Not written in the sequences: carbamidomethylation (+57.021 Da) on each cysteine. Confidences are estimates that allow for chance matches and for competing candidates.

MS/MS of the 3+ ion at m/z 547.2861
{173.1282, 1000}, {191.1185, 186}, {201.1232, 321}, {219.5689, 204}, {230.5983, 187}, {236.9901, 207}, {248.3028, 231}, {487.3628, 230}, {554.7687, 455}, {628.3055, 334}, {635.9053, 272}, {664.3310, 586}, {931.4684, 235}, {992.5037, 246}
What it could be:
1. SLLAFAEYEDLRGR 0.60
Peak labels:
173.1282,a2
201.1232,b2
554.7687,y9 2+
628.3055,y10 2+

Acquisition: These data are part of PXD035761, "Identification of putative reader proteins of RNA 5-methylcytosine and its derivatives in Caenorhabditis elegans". This sample is of Caenorhabditis elegans origin. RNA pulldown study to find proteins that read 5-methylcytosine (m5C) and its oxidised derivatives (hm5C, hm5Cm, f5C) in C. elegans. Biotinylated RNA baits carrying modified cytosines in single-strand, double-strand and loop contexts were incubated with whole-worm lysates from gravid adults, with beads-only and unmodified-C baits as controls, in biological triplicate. The sample: material: whole worm lysate, RNA bait pulldown; time: gravid adult; medium: NGM plates with E. coli HB101. Cleavage enzyme: trypsin. Acquired on Q Exactive. Multiply charged fragments may be listed at their singly charged m/z, since the data were charge-deconvoluted.